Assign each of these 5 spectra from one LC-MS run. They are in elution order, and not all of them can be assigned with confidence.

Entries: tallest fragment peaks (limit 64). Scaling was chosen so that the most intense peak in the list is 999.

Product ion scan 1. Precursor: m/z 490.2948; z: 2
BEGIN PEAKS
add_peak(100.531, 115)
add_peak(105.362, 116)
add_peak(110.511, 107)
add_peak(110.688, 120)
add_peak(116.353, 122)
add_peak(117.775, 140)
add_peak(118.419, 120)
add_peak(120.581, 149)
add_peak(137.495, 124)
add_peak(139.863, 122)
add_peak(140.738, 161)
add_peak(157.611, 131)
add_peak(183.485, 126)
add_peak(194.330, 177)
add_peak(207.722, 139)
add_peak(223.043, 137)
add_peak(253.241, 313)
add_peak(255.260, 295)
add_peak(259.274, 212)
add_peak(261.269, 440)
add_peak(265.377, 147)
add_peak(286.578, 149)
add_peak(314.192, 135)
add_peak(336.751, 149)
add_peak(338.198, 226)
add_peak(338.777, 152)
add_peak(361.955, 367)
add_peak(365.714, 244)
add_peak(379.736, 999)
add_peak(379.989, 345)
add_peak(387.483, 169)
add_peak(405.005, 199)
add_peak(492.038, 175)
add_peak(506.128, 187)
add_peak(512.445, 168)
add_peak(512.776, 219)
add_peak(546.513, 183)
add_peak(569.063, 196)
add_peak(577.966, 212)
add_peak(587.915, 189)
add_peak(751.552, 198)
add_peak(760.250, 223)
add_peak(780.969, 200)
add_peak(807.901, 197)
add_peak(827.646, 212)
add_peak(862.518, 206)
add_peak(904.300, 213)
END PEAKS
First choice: not identified
Measured neutral mass: 978.575 Da

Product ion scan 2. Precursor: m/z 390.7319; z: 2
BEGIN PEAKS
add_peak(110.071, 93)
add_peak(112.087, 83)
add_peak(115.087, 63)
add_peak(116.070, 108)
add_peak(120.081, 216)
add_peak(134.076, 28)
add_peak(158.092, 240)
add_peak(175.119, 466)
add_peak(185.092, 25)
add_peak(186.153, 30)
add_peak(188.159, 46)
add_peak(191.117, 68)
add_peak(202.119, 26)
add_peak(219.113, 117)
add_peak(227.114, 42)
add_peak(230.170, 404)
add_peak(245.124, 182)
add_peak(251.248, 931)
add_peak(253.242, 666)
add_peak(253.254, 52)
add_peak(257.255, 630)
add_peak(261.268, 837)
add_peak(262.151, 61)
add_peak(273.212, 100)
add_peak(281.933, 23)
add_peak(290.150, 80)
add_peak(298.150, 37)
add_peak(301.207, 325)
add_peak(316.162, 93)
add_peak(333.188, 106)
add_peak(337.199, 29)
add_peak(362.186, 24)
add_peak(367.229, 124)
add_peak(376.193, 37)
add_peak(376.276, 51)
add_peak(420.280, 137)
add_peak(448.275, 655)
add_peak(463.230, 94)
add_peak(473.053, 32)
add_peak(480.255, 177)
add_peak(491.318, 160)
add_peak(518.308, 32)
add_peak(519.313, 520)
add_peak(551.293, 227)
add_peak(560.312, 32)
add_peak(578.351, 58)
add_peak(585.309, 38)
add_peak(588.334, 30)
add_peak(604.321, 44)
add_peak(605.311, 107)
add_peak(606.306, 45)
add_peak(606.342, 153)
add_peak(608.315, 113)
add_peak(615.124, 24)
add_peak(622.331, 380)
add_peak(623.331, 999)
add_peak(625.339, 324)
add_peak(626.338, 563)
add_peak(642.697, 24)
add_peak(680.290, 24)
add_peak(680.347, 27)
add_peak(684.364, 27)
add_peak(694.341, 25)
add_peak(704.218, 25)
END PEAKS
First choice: unidentified
Measured neutral mass: 779.449 Da

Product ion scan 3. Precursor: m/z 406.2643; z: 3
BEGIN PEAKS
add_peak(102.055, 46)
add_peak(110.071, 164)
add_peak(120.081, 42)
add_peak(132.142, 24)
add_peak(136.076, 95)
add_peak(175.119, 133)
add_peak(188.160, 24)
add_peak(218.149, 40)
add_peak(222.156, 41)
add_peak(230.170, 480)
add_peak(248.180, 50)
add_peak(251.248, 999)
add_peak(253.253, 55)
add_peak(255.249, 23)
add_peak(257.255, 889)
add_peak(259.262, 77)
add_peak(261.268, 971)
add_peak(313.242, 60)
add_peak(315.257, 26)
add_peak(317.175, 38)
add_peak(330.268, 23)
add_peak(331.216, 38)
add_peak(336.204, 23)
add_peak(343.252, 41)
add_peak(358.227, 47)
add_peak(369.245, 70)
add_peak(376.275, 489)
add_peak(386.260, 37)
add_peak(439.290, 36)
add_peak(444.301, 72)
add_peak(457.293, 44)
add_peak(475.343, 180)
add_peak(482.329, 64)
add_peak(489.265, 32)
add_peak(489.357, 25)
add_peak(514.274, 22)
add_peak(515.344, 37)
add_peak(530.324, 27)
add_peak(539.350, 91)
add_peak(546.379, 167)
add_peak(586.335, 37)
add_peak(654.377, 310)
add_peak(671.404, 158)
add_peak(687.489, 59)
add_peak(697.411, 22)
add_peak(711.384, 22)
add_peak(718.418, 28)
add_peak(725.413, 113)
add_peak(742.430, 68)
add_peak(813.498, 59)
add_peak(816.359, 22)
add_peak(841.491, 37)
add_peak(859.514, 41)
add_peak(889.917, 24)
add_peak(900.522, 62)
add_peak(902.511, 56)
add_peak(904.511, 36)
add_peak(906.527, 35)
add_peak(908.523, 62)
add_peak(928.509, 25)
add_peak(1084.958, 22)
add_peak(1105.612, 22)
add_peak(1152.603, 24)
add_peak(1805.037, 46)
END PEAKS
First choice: [+229.1629]-RLGDAVK[+229.1629] (0.75)
Measured neutral mass: 1215.771 Da
Assigned peaks:
BEGIN PEAKS
add_peak(102.055, 46) [unassigned]
add_peak(110.071, 164) [unassigned]
add_peak(120.081, 42) [unassigned]
add_peak(132.142, 24) [unassigned]
add_peak(136.076, 95) [unassigned]
add_peak(175.119, 133) [unassigned]
add_peak(188.160, 24) [unassigned]
add_peak(218.149, 40) [unassigned]
add_peak(222.156, 41) [unassigned]
add_peak(230.170, 480) [tag ion]
add_peak(248.180, 50) [unassigned]
add_peak(251.248, 999) [unassigned]
add_peak(253.253, 55) [unassigned]
add_peak(255.249, 23) [unassigned]
add_peak(257.255, 889) [unassigned]
add_peak(259.262, 77) [unassigned]
add_peak(261.268, 971) [unassigned]
add_peak(313.242, 60) [unassigned]
add_peak(315.257, 26) [unassigned]
add_peak(317.175, 38) [unassigned]
add_peak(330.268, 23) [unassigned]
add_peak(331.216, 38) [unassigned]
add_peak(336.204, 23) [b4(2+)]
add_peak(343.252, 41) [unassigned]
add_peak(358.227, 47) [unassigned]
add_peak(369.245, 70) [unassigned]
add_peak(376.275, 489) [y1]
add_peak(386.260, 37) [unassigned]
add_peak(439.290, 36) [unassigned]
add_peak(444.301, 72) [unassigned]
add_peak(457.293, 44) [unassigned]
add_peak(475.343, 180) [y2]
add_peak(482.329, 64) [b2-NH3]
add_peak(489.265, 32) [unassigned]
add_peak(489.357, 25) [unassigned]
add_peak(514.274, 22) [unassigned]
add_peak(515.344, 37) [unassigned]
add_peak(530.324, 27) [unassigned]
add_peak(539.350, 91) [b3-NH3]
add_peak(546.379, 167) [y3]
add_peak(586.335, 37) [unassigned]
add_peak(654.377, 310) [b4-NH3]
add_peak(671.404, 158) [b4]
add_peak(687.489, 59) [unassigned]
add_peak(697.411, 22) [unassigned]
add_peak(711.384, 22) [unassigned]
add_peak(718.418, 28) [y5]
add_peak(725.413, 113) [b5-NH3]
add_peak(742.430, 68) [b5]
add_peak(813.498, 59) [y6-H2O]
add_peak(816.359, 22) [unassigned]
add_peak(841.491, 37) [unassigned]
add_peak(859.514, 41) [unassigned]
add_peak(889.917, 24) [unassigned]
add_peak(900.522, 62) [unassigned]
add_peak(902.511, 56) [unassigned]
add_peak(904.511, 36) [unassigned]
add_peak(906.527, 35) [unassigned]
add_peak(908.523, 62) [unassigned]
add_peak(928.509, 25) [unassigned]
add_peak(1084.958, 22) [unassigned]
add_peak(1105.612, 22) [unassigned]
add_peak(1152.603, 24) [unassigned]
add_peak(1805.037, 46) [unassigned]
END PEAKS

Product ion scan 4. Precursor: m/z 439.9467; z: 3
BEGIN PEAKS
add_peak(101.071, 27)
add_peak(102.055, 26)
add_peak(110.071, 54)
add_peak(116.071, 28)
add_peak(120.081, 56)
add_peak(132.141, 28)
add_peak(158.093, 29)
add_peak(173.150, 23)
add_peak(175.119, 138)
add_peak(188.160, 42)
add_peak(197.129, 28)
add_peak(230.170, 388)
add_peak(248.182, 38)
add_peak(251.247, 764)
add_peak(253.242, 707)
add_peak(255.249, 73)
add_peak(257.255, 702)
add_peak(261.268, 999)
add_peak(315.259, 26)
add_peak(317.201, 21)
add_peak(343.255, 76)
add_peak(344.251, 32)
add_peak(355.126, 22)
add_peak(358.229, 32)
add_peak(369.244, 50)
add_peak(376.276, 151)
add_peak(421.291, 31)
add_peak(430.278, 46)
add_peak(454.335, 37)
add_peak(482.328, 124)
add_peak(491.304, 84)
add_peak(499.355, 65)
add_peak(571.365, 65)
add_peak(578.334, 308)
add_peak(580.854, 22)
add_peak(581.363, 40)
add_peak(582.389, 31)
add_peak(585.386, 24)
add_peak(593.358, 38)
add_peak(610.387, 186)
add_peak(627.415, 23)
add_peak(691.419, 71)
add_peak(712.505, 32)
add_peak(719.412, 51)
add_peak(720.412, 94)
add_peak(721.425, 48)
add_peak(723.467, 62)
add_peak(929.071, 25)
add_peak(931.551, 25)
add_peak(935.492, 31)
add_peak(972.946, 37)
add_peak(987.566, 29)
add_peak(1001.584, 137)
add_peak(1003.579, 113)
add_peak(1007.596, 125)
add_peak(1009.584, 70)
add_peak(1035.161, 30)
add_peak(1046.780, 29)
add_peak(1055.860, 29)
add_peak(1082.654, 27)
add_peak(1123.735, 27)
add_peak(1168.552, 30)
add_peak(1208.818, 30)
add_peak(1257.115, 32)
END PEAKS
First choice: [+229.1629]-RLQISDK[+229.1629] (0.80)
Measured neutral mass: 1316.818 Da
Assigned peaks:
BEGIN PEAKS
add_peak(101.071, 27) [immonium Q]
add_peak(102.055, 26) [unassigned]
add_peak(110.071, 54) [unassigned]
add_peak(116.071, 28) [unassigned]
add_peak(120.081, 56) [unassigned]
add_peak(132.141, 28) [unassigned]
add_peak(158.093, 29) [unassigned]
add_peak(173.150, 23) [unassigned]
add_peak(175.119, 138) [unassigned]
add_peak(188.160, 42) [unassigned]
add_peak(197.129, 28) [unassigned]
add_peak(230.170, 388) [tag ion]
add_peak(248.182, 38) [unassigned]
add_peak(251.247, 764) [unassigned]
add_peak(253.242, 707) [unassigned]
add_peak(255.249, 73) [unassigned]
add_peak(257.255, 702) [unassigned]
add_peak(261.268, 999) [unassigned]
add_peak(315.259, 26) [unassigned]
add_peak(317.201, 21) [unassigned]
add_peak(343.255, 76) [unassigned]
add_peak(344.251, 32) [unassigned]
add_peak(355.126, 22) [unassigned]
add_peak(358.229, 32) [unassigned]
add_peak(369.244, 50) [unassigned]
add_peak(376.276, 151) [y1]
add_peak(421.291, 31) [unassigned]
add_peak(430.278, 46) [unassigned]
add_peak(454.335, 37) [unassigned]
add_peak(482.328, 124) [b2-NH3]
add_peak(491.304, 84) [y2]
add_peak(499.355, 65) [b2]
add_peak(571.365, 65) [unassigned]
add_peak(578.334, 308) [y3]
add_peak(580.854, 22) [unassigned]
add_peak(581.363, 40) [unassigned]
add_peak(582.389, 31) [unassigned]
add_peak(585.386, 24) [unassigned]
add_peak(593.358, 38) [unassigned]
add_peak(610.387, 186) [b3-NH3]
add_peak(627.415, 23) [b3]
add_peak(691.419, 71) [y4]
add_peak(712.505, 32) [unassigned]
add_peak(719.412, 51) [unassigned]
add_peak(720.412, 94) [unassigned]
add_peak(721.425, 48) [unassigned]
add_peak(723.467, 62) [b4-NH3]
add_peak(929.071, 25) [unassigned]
add_peak(931.551, 25) [unassigned]
add_peak(935.492, 31) [unassigned]
add_peak(972.946, 37) [unassigned]
add_peak(987.566, 29) [unassigned]
add_peak(1001.584, 137) [unassigned]
add_peak(1003.579, 113) [unassigned]
add_peak(1007.596, 125) [unassigned]
add_peak(1009.584, 70) [unassigned]
add_peak(1035.161, 30) [unassigned]
add_peak(1046.780, 29) [unassigned]
add_peak(1055.860, 29) [unassigned]
add_peak(1082.654, 27) [unassigned]
add_peak(1123.735, 27) [unassigned]
add_peak(1168.552, 30) [unassigned]
add_peak(1208.818, 30) [unassigned]
add_peak(1257.115, 32) [unassigned]
END PEAKS

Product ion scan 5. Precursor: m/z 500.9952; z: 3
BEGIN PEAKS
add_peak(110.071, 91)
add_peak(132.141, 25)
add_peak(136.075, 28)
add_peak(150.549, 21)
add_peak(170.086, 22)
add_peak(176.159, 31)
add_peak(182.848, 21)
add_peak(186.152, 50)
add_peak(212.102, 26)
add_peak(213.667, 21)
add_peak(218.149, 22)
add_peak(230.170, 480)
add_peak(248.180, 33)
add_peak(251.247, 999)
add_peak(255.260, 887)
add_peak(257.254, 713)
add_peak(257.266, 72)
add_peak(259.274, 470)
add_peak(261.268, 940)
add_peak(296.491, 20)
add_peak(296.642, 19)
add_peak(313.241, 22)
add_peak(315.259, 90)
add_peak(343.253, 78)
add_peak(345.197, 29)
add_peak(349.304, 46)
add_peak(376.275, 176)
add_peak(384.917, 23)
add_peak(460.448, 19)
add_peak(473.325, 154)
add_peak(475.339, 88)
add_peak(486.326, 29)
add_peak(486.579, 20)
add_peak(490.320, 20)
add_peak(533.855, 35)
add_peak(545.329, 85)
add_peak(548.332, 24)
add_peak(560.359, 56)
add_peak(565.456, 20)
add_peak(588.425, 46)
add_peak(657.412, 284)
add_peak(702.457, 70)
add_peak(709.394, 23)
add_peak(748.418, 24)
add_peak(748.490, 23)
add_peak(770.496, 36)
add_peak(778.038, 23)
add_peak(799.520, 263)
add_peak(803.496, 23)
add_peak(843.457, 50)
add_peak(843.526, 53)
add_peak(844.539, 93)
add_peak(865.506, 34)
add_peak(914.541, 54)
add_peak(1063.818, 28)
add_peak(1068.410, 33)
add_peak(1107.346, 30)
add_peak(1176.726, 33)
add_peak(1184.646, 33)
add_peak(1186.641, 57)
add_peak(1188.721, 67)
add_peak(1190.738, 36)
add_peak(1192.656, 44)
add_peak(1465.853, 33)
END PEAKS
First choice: [+229.1629]-K[+229.1629]DPNLVK[+229.1629] (0.85)
Monoisotopic mass: 1499.9644 Da | Explained intensity: 16% | Measured neutral mass: 1499.964 Da | Order not shown by the fragments: none
Assigned peaks:
BEGIN PEAKS
add_peak(110.071, 91) [unassigned]
add_peak(132.141, 25) [unassigned]
add_peak(136.075, 28) [unassigned]
add_peak(150.549, 21) [unassigned]
add_peak(170.086, 22) [unassigned]
add_peak(176.159, 31) [unassigned]
add_peak(182.848, 21) [unassigned]
add_peak(186.152, 50) [unassigned]
add_peak(212.102, 26) [unassigned]
add_peak(213.667, 21) [unassigned]
add_peak(218.149, 22) [unassigned]
add_peak(230.170, 480) [tag ion]
add_peak(248.180, 33) [unassigned]
add_peak(251.247, 999) [unassigned]
add_peak(255.260, 887) [unassigned]
add_peak(257.254, 713) [unassigned]
add_peak(257.266, 72) [unassigned]
add_peak(259.274, 470) [unassigned]
add_peak(261.268, 940) [unassigned]
add_peak(296.491, 20) [unassigned]
add_peak(296.642, 19) [unassigned]
add_peak(313.241, 22) [unassigned]
add_peak(315.259, 90) [unassigned]
add_peak(343.253, 78) [unassigned]
add_peak(345.197, 29) [unassigned]
add_peak(349.304, 46) [unassigned]
add_peak(376.275, 176) [y1]
add_peak(384.917, 23) [unassigned]
add_peak(460.448, 19) [unassigned]
add_peak(473.325, 154) [unassigned]
add_peak(475.339, 88) [y2]
add_peak(486.326, 29) [unassigned]
add_peak(486.579, 20) [unassigned]
add_peak(490.320, 20) [unassigned]
add_peak(533.855, 35) [unassigned]
add_peak(545.329, 85) [unassigned]
add_peak(548.332, 24) [unassigned]
add_peak(560.359, 56) [unassigned]
add_peak(565.456, 20) [unassigned]
add_peak(588.425, 46) [y3]
add_peak(657.412, 284) [unassigned]
add_peak(702.457, 70) [b2]
add_peak(709.394, 23) [unassigned]
add_peak(748.418, 24) [unassigned]
add_peak(748.490, 23) [unassigned]
add_peak(770.496, 36) [unassigned]
add_peak(778.038, 23) [unassigned]
add_peak(799.520, 263) [b3]
add_peak(803.496, 23) [unassigned]
add_peak(843.457, 50) [unassigned]
add_peak(843.526, 53) [unassigned]
add_peak(844.539, 93) [unassigned]
add_peak(865.506, 34) [unassigned]
add_peak(914.541, 54) [y6]
add_peak(1063.818, 28) [unassigned]
add_peak(1068.410, 33) [unassigned]
add_peak(1107.346, 30) [unassigned]
add_peak(1176.726, 33) [unassigned]
add_peak(1184.646, 33) [unassigned]
add_peak(1186.641, 57) [unassigned]
add_peak(1188.721, 67) [unassigned]
add_peak(1190.738, 36) [unassigned]
add_peak(1192.656, 44) [unassigned]
add_peak(1465.853, 33) [unassigned]
END PEAKS

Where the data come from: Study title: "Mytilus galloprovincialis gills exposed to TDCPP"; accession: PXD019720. The sample comes from Mytilus galloprovincialis. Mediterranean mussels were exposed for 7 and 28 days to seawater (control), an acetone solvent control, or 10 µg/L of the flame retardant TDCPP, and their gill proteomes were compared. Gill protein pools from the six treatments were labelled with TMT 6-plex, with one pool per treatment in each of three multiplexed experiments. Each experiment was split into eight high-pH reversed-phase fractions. Sample details: run type: fraction series; material: gills; mixed conditions: control, solvent control (acetone) and TDCPP 10 µg/L at 7 and 28 days; extract: high pH reversed-phase peptide fraction; fraction: fraction 6. Peptides were produced with trypsin as the protease. Data acquired on LTQ Orbitrap Elite.